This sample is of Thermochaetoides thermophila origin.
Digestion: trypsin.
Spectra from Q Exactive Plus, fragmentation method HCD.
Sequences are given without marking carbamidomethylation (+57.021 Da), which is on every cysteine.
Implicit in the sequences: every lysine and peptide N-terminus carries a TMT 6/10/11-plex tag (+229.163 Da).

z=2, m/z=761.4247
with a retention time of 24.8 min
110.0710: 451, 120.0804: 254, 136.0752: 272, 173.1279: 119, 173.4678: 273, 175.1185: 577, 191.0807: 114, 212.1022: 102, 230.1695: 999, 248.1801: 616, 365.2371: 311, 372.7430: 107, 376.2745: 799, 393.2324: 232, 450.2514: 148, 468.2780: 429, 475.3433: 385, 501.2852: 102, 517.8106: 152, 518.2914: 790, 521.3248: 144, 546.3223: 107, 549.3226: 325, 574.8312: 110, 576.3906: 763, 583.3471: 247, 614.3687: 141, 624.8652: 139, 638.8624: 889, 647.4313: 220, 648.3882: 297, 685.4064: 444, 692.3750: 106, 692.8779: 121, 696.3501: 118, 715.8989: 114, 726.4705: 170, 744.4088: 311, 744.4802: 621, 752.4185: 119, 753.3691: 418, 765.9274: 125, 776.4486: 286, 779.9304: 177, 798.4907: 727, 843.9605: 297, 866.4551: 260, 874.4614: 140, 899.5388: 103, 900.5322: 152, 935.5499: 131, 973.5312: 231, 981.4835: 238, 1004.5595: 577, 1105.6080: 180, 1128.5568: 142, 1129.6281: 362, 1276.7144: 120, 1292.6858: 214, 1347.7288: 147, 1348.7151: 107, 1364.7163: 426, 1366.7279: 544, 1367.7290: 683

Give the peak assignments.
immonium Y 136.0752
y1 175.1185
whole tag 230.1695
a1 365.2371
b1 393.2324
b2 450.2514
y4 518.2914
a3 521.3248
b3 549.3226
b4 648.3882
parent-18^2+ 752.4185
b5 776.4486
y7 874.4614
y8 973.5312
b7 1004.5595
b8 1105.6080
y10 1129.6281
b10 1347.7288

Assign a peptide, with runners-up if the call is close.
YGVVQLDTLER
Estimated probability: 99%
Lower-ranked matches: none

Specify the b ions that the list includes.
b1, b2, b3, b4, b5, b7, b8 and b10.

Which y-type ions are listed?
y1, y4, y7, y8 and y10.

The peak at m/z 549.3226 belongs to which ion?
m/z 549.3226: b3, the first 3 residues (YGV), charge 1+.

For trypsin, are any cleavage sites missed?
There are none.